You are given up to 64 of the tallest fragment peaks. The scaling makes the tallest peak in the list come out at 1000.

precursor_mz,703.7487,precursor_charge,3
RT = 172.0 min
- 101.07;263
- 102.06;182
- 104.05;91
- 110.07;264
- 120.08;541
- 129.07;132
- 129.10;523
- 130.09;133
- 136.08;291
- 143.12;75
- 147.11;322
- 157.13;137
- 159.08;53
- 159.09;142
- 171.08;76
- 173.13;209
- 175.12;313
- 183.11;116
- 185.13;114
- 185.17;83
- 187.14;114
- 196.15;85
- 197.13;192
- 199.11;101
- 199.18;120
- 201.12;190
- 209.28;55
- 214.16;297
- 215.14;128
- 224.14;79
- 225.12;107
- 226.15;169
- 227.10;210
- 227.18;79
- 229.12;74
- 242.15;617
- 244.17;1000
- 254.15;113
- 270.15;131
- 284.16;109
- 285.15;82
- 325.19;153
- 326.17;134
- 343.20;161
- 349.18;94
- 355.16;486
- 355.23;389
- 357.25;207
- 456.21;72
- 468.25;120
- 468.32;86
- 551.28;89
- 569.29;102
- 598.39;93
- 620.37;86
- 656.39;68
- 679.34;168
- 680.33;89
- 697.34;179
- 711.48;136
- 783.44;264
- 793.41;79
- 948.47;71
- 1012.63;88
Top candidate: QLTPEQLSSLSTLLQLLPK
P(correct): 0.99
Modifications: none
Calculated monoisotopic mass: 2108.2093 Da
Explained intensity: 57%
Backbone bonds with an ion: 10 of 18
Species: Felis catus
Observed mass: 2108.224 Da
Residues whose order the peaks leave open: Q1-L2, P4-E5, L7-L10, S11-L13, Q15-L16
Labelled peaks:
a1: 101.07
imm(E): 102.06
y1-H2O: 129.10
y1-NH3: 130.09
y1: 147.11
a2: 214.16
b2-H2O: 224.14
b2-NH3: 225.12
y2-H2O: 226.15
b2: 242.15
y2: 244.17
b3-H2O: 325.19
b3-NH3: 326.17
b3: 343.20
PEQ internal: 355.16
LLQ internal: 355.23
y3: 357.25
TPEQ internal: 456.21
PEQL internal: 468.25
LLQL internal: 468.32
b5-H2O: 551.28
b5: 569.29
y5: 598.39
b6-H2O: 679.34
b6-NH3: 680.33
b6: 697.34
y6: 711.48
b7-NH3: 793.41
y9: 1012.63

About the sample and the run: Organism of origin: Felis catus. Sample conditions: material: brain tissue; health: healthy. Cleavage enzyme: trypsin. MS instrument: Q Exactive HF | fragmentation: HCD.